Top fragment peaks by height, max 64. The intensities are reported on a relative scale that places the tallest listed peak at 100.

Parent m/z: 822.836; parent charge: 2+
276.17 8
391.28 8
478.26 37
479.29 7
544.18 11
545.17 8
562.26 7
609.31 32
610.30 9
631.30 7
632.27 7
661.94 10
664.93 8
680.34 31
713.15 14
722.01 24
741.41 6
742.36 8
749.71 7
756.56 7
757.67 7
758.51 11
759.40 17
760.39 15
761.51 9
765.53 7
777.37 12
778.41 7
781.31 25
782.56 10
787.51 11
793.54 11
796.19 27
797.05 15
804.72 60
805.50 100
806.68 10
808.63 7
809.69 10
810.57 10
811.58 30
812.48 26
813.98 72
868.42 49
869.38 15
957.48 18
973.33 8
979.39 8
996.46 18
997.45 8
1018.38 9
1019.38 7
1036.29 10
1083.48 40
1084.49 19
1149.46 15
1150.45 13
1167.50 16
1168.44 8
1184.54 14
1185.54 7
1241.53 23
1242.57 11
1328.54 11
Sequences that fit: {"DSNSGTSQSTAMSDEK": 0.99}
PTMs: none | Molecular formula: C61H101N19O32S | Calculated monoisotopic mass: 1643.6581 Da | Explained intensity: 55% | Neutral mass: 1643.657 Da | Residues the ladder does not order: E15-K16
Fragment ions:
276.17,y2 +EK
391.28,y3 +D
478.26,y4 +S
609.31,y5 +M
680.34,y6 +A
781.31,y7 +T
868.42,y8 +S
996.46,y9 +Q
1083.48,y10 +S
1184.54,y11 +T
1241.53,y12 +G
1328.54,y13 +S
664.93,y13²⁺
722.01,y14²⁺ +N
765.53,y15²⁺ +S
562.26,b6
777.37,b8 +SQ
1167.50,b12
979.39,y9-NH3
544.18,b6-H2O
631.30,b7-H2O
632.27,b7-NH3
759.40,b8-H2O
1018.38,b11-H2O
1149.46,b12-H2O
813.98,parent-H2O²⁺
479.29,y4 isotope
610.30,y5 isotope
778.41,b8 isotope
869.38,y8 isotope
997.45,y9 isotope
1084.49,y10 isotope
1168.44,b12 isotope
1185.54,y11 isotope
1242.57,y12 isotope

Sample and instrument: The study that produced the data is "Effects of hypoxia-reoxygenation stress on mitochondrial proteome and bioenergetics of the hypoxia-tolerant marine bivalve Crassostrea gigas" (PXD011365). The sample is from Magallana gigas. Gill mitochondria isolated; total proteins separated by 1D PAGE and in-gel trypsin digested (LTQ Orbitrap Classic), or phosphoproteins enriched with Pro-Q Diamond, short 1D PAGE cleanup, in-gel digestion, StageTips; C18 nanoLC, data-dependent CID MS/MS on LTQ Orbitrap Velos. Recorded for this sample: material: gill mitochondria; extract: phosphoprotein-enriched mitochondrial proteins. Proteolysis: trypsin. Expect fragment mass errors of up to 0.5 m/z.